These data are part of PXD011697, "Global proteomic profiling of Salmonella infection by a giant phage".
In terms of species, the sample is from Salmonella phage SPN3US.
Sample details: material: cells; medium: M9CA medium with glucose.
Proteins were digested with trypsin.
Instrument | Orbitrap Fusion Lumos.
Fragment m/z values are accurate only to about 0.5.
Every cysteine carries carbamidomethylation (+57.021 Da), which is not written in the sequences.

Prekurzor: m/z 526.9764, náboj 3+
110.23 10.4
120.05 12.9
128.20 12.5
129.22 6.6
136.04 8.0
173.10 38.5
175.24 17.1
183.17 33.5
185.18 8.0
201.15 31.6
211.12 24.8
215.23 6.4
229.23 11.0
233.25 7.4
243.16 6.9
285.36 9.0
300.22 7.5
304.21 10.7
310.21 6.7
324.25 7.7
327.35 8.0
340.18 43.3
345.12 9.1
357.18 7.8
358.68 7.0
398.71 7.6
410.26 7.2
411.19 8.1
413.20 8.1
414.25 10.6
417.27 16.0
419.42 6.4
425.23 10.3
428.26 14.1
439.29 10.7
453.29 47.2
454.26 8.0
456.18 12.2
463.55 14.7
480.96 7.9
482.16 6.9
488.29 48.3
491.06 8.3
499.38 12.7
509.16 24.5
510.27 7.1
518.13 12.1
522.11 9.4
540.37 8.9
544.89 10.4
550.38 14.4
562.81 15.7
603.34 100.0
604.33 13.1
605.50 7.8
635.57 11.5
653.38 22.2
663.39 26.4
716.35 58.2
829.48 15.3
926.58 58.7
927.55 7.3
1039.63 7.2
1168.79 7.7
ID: VTPLELPLLDALER (confidence 99%)
Elemental formula: C72H123N17O22; Monoisotopic mass: 1577.9029 Da; Mass error: +2.9 ppm; Share of listed intensity explained: 49%; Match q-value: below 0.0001; Measured neutral mass: 1577.907 Da; Order not shown by the fragments: V1-T2, P3-L4
Labelled peaks:
y5 603.34
y8 926.58
y6 716.35
y4 488.29
a2 173.10
b2-H2O 183.17
b2 201.15
b6 653.38
y1 175.24
y3 417.27
y7 829.48
y5 iso1 604.33
y2 304.21
b5 540.37
b4 411.19
b6++ 327.35
y10 1168.79
y8 iso1 927.55
y9 1039.63
y6++ 358.68